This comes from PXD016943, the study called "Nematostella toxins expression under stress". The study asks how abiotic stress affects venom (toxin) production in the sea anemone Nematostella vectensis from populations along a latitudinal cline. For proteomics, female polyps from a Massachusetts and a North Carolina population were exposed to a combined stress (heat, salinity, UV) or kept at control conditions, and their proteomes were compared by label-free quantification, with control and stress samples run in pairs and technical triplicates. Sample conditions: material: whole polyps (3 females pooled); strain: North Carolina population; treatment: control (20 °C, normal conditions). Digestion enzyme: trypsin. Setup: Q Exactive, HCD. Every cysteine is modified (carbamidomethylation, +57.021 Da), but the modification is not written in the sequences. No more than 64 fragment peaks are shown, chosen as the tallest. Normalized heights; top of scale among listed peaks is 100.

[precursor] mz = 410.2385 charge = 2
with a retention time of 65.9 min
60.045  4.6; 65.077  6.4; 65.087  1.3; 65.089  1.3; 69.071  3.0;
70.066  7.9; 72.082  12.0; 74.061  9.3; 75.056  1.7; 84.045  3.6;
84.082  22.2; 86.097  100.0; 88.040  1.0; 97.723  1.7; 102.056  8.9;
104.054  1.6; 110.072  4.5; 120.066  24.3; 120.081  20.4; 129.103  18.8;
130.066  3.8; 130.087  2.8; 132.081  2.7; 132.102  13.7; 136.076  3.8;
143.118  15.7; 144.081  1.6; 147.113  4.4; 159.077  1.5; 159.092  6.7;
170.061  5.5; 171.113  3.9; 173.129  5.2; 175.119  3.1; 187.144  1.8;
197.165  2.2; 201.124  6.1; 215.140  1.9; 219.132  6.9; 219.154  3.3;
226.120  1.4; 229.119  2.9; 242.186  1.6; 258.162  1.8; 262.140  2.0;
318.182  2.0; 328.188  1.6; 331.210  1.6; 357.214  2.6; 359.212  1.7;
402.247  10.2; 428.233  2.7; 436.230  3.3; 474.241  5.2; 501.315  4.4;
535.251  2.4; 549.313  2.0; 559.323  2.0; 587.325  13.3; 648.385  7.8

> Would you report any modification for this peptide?
No, nothing to report.

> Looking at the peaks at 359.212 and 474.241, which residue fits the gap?
The residue matching the gap of 115.029 is aspartate (D), residue mass 115.027.

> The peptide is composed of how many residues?
A total of 7 residues.

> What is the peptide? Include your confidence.
1. KMVDIIT (probable)

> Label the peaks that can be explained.
86.097 imm. L/I, 120.066 y1, 84.082 imm. K-NH3, 587.325 b5, 72.082 imm. V, 74.061 imm. T, 102.056 y1-H2O, 201.124 internal-DI-CO, 474.241 b4, 229.119 internal-DI, 559.323 a5, 215.140 y2-H2O, 359.212 b3, 104.054 imm. M, 328.188 internal-VDI, 331.210 a3, 88.040 imm. D